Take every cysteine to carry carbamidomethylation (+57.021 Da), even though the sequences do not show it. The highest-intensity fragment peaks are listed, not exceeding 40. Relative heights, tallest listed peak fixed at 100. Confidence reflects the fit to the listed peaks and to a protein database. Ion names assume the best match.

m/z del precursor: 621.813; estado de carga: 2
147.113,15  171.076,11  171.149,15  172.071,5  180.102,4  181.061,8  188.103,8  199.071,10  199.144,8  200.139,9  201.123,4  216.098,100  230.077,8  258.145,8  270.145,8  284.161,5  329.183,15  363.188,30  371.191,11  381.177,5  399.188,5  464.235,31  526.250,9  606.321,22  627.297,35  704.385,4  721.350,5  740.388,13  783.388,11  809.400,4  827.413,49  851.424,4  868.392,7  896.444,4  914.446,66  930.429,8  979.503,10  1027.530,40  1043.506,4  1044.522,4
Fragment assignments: 147.113 (y1+); 188.103 (a2+); 199.071 (b2-NH3+); 201.123 (internal-LS); 216.098 (b2+); 258.145 (y2-H2O+); 329.183 (b3+); 363.188 (y3+); 399.188 (b4-NH3+); 464.235 (y4+); 627.297 (y5+); 740.388 (y6+); 809.400 (y7-H2O+); 827.413 (y7+); 896.444 (y8-H2O+); 914.446 (y8+); 1027.530 (y9+)
Call: TNLSSLYTSEK
Conf.: firm, 99%
Other contenders: n/a
Modified residues: none | Calculated monoisotopic mass: 1241.6139 Da | Bonds covered: 8 of 10 | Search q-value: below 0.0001 | Organism: Bdellovibrio bacteriovorus | Precursor neutral mass: 1241.611 Da | Stretches of unproven order: T1-N2, S9-E10

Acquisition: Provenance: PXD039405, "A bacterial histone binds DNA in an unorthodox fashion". Sample conditions: organism: Bdellovibrio bacteriovorus; material: cells; extract: whole cell extract; method: Q Exactive, HCD, 120 min gradient. Protein digestion was performed with trypsin. Fragment ions were generated by HCD.